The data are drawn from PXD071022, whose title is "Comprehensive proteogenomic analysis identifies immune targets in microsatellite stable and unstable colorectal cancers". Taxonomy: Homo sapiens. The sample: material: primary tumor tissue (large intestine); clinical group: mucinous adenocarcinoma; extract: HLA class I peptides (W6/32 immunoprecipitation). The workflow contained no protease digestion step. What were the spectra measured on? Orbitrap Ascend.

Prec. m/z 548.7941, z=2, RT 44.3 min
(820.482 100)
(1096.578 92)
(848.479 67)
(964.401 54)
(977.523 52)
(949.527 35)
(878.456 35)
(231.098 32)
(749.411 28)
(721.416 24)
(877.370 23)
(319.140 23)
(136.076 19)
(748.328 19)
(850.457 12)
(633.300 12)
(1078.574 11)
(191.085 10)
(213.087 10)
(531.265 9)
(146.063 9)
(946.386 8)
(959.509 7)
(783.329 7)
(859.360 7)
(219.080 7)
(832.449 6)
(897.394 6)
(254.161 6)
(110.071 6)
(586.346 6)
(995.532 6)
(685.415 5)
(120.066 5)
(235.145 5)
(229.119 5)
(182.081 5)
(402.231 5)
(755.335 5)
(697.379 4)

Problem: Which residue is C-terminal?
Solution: Threonine, symbol T.

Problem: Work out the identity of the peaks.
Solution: a7 at 820.48, precursor at 1096.58, b7 at 848.48, b8 at 977.52, a8 at 949.53, y2-H2O at 231.10, b6 at 749.41, a6 at 721.42, imm. Y at 136.08, b8-H2O at 959.51, b2 at 254.16, b5 at 586.35, y1 at 120.07

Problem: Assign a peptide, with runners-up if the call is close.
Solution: RPKGFYVET
ID confidence: near certain, 99%
Likely interfering peptide: MSEDSNLHY (2+), giving y1 at 182.08, b2 at 219.08, y2 at 319.14, y5 at 633.30, y6 at 748.33, y7 at 877.37, y8 at 964.40